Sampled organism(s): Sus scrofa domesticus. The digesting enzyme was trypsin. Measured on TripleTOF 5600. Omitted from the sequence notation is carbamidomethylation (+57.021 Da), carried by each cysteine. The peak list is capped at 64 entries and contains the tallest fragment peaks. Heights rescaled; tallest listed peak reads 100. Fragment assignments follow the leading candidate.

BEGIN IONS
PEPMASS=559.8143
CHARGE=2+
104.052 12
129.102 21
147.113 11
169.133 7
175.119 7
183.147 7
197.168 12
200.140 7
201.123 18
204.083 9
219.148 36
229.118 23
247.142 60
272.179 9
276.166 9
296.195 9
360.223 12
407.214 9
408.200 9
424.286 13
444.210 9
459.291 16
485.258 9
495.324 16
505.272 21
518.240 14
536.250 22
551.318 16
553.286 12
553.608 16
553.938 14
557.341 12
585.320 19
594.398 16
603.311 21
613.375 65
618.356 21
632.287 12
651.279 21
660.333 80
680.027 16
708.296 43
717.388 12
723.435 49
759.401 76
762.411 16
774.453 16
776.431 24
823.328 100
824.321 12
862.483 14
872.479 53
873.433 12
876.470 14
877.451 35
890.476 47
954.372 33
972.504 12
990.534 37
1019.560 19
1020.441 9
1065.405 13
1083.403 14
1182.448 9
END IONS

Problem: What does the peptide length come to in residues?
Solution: Length: 11 residues.

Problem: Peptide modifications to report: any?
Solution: No reportable modification.

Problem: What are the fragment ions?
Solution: {"147.11": "y1", "603.31": "y6", "660.33": "y7", "759.40": "y8", "872.48": "y9", "1019.56": "y10", "247.14": "b2", "360.22": "b3", "459.29": "b4", "613.38": "b6", "972.50": "b10", "129.10": "y1-H2O", "219.15": "a2"}

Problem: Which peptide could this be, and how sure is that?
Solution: VFIVGPQSSGK
Confidence: 99%
Close rivals: nothing close